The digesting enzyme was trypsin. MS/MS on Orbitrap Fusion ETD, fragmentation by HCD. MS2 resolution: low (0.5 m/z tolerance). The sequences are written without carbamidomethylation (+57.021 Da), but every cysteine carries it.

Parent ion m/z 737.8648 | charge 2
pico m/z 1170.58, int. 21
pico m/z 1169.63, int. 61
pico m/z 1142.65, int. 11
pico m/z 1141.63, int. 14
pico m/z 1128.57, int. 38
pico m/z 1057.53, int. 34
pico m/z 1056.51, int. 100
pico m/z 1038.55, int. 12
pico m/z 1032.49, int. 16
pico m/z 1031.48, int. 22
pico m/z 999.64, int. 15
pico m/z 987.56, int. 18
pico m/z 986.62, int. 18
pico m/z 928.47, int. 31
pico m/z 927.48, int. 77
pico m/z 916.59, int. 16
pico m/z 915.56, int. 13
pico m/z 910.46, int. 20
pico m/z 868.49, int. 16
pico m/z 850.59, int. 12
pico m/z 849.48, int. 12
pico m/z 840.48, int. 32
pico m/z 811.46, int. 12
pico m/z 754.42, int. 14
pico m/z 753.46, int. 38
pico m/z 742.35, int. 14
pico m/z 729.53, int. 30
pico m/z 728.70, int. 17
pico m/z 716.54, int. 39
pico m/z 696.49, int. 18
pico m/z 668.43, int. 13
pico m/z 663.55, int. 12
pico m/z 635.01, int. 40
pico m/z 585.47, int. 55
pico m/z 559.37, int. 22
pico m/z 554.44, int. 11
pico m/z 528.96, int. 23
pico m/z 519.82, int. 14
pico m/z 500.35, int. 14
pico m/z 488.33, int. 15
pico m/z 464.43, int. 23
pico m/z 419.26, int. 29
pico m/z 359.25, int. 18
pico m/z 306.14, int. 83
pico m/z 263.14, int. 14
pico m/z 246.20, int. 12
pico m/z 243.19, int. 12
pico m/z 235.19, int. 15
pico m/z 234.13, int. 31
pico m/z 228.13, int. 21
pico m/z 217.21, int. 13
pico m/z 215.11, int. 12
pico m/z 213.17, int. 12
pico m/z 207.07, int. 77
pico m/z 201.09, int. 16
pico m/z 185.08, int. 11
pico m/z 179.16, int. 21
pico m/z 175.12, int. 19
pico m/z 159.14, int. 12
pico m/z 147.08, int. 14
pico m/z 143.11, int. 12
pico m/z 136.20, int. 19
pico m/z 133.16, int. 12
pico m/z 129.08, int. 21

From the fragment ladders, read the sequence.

Given a precursor m/z of 737.8648 and a charge of 2+, the neutral mass equals 1473.715 Da.

From the C-terminus, the y series, with water plus one proton (19.018) as its origin:
y1 175.12: +156.10 = R
y2 246.20: +71.08 = A
y3 359.25: +113.05 = L/I
y4 488.33: +129.08 = E
y5 559.37: +71.04 = A
y6 696.49: +137.12 = H
y7 753.46: +56.97 = G
y8 840.48: +87.02 = S
y9 927.48: +87.00 = S
y10 1056.51: +129.03 = E
y11 1169.63: +113.12 = L/I
From the last y ion up to MH+: 305.09 = an open gap

b ladder from the N-terminus, baseline proton = 1.007:
b ion 207.07: +206.06 = an open gap
b ion 306.14: +99.07 = V
b ion 419.26: +113.12 = L/I
b ion 916.59: +497.33 = an open gap

These steps get as far as <206.06>VLESSGHAELAR, leaving the gaps open. L is written for L/I.

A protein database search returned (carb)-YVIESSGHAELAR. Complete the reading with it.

Gap 206.06 -> (carb)-Y (206.069)
Its calculated mass is 1473.721 Da, and the precursor gives 1473.715.

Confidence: 0.90
Ions assigned: 136.20 (Y immonium), 175.12 (y1), 179.16 (a1), 207.07 (b1), 228.13 (y2-H2O), 246.20 (y2), 306.14 (b2), 359.25 (y3), 419.26 (b3), 464.43 (y9^2), 488.33 (y4), 528.96 (y10^2), 559.37 (y5), 585.47 (y11^2), 635.01 (y12^2), 696.49 (y6), 753.46 (y7), 754.42 (y7 M+1), 840.48 (y8), 910.46 (y9-NH3), 916.59 (b8), 927.48 (y9), 928.47 (y9 M+1), 1038.55 (y10-H2O), 1056.51 (y10), 1057.53 (y10 M+1), 1169.63 (y11), 1170.58 (y11 M+1)